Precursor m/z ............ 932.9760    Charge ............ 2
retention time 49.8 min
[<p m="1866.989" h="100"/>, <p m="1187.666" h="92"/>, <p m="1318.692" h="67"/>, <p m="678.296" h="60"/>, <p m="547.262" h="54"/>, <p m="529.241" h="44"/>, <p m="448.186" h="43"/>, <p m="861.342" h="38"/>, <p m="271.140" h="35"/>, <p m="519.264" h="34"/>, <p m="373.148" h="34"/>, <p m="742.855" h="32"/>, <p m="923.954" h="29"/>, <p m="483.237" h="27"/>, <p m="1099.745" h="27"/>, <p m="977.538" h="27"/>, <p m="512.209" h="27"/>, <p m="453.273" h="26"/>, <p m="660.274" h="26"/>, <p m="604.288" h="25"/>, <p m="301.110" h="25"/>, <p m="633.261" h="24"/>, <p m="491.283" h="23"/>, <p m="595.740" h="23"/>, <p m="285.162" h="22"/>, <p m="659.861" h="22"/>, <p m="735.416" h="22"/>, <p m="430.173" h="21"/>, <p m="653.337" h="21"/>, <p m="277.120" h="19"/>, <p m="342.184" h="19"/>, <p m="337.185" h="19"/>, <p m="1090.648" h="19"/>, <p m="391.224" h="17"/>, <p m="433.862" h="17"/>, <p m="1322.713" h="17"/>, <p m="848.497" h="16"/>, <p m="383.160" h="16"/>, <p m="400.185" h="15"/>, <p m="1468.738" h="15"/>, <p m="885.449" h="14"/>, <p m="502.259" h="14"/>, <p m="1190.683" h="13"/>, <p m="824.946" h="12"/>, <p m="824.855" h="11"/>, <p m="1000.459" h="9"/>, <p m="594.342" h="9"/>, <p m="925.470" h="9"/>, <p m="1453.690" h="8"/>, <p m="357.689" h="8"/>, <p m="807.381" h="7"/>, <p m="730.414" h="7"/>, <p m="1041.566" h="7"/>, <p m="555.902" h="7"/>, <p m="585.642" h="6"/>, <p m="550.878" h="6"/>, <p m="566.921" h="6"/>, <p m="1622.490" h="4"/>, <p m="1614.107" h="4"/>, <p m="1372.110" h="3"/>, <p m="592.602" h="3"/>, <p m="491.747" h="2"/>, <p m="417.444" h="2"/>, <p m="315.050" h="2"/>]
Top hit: EFNGVMPLEIMIDTKK
How sure: 99%
Modifications: none; Calculated mass: 1863.9474 Da; Precursor mass error: -5.4 ppm; Bonds covered: 8 of 15; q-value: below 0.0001; Residues whose order the peaks leave open: E1-F2, N3-G4, P7-L8, M11-I12, D13-K16
Peak labels:
- y4, 491.283
- y6, 735.416
- y7, 848.497
- y8, 977.538
- y10, 1187.666
- y10^2, 594.342
- y11^2, 659.861
- b2, 277.120
- b4, 448.186
- b5, 547.262
- b6, 678.296
- b3-H2O, 373.148
- b4-H2O, 430.173
- b5-H2O, 529.241
- b9-NH3, 1000.459
- int(NGV), 271.140
- int(MPL), 342.184
- int(PLEI), 453.273

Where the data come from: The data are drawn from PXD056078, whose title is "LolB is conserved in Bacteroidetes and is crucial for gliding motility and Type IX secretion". Sample source (organism): Flavobacterium johnsoniae. Enzymatic digestion was performed using trypsin. Instrument for these spectra: timsTOF Pro.